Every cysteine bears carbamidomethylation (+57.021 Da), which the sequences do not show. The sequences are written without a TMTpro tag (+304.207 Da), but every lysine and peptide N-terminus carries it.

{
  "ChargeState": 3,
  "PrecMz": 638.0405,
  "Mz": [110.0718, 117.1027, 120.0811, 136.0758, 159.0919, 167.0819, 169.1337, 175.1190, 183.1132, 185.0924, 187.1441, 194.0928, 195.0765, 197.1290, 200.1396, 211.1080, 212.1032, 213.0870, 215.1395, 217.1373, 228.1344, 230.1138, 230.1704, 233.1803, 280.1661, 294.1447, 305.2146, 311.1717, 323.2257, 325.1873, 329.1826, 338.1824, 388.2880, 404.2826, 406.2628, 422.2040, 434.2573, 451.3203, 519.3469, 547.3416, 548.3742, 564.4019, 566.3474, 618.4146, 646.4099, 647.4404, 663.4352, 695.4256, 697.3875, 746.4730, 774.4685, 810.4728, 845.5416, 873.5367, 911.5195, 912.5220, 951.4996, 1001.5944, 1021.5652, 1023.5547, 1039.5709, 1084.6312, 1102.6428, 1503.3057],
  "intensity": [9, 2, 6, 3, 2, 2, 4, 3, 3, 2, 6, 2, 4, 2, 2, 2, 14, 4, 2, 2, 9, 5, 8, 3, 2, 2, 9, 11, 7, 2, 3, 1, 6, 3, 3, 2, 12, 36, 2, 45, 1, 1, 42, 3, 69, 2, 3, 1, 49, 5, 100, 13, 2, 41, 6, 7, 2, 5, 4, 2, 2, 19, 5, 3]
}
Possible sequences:
- ELVQVQTLMDK	near certain
Molecular formula: C72[13C]14H148N16[15N]4O25S
Theoretical neutral mass: 1911.0996 Da
Precursor error: +0.0 ppm
Intensity explained: 83%
Bond coverage: 10 of 10
Protein: Early endosome antigen 1 (EEA1, A0A9F5MV58)
Protein's organism: Python bivittatus
Fragment matches: int. TL-CO = 187.1441 | int. TL-H2O = 197.1290 | int. VQ-CO = 200.1396 | int. QT-H2O = 212.1032 | int. TL = 215.1395 | int. VQ = 228.1344 | int. QT = 230.1138 | intact tag = 305.2146 | int. VQT-H2O = 311.1717 | int. VQT = 329.1826 | a1 = 406.2628 | b1 = 434.2573 | y1 = 451.3203 | a2 = 519.3469 | b2 = 547.3416 | y2 = 566.3474 | a3 = 618.4146 | b3 = 646.4099 | y3 = 697.3875 | a4 = 746.4730 | b4 = 774.4685 | y4 = 810.4728 | a5 = 845.5416 | b5 = 873.5367 | y5 = 911.5195 | b6 = 1001.5944 | y6-H2O = 1021.5652 | y6 = 1039.5709 | b7-H2O = 1084.6312 | b7 = 1102.6428

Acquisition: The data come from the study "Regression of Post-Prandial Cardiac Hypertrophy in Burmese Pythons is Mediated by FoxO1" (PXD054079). This sample is of Python bivittatus origin. Sample details: material: heart ventricle tissue; mixed: pooled feeding timepoints (TMT multiplex). Proteolysis was carried out with trypsin. Source instrument: Q Exactive HF-X. The software merged each recognised isotope cluster into one peak at charge 1.